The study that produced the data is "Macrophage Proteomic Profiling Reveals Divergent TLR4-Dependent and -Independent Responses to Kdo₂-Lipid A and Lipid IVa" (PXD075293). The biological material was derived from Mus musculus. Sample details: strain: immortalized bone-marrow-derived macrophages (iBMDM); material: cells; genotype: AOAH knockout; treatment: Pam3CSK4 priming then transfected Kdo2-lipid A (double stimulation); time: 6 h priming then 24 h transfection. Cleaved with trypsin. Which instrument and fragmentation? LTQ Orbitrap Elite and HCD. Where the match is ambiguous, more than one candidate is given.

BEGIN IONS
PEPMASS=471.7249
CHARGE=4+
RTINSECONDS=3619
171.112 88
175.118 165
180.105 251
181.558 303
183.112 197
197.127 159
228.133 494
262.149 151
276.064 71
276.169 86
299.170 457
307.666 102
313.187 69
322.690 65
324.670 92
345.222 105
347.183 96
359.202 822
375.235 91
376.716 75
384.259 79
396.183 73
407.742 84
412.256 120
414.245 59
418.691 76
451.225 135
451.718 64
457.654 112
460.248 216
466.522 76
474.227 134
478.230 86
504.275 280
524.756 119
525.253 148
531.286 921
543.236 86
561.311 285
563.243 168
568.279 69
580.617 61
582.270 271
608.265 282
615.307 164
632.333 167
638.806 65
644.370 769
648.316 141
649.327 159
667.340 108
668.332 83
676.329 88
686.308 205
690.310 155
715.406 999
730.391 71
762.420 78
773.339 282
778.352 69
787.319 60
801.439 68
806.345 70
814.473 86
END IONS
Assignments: 175.12: y1 | 180.11: y3(2+) | 262.15: y2 | 313.19: int(KSP) | 359.20: y3 | 418.69: b7(2+) | 451.23: y8(2+) | 474.23: y4 | 478.23: int(DFKS) | 524.76: y9(2+) | 525.25: y9(2+)+i | 580.62: y15(3+) | 582.27: y10(2+) | 608.27: b5 | 638.81: y11(2+) | 648.32: b11(2+) | 686.31: y6 | 773.34: y7
Best candidate: [+57.0215]-SGKYDLDFKSPDDPSR
Conf.: 40%
Next best: SGK[+57.0215]YDLDFKSPDDPSR (20%); SGKYD[+57.0215]LDFKSPDDPSR (10%)
The peaks do not settle the modification site.
Neutral mass: 1882.870 Da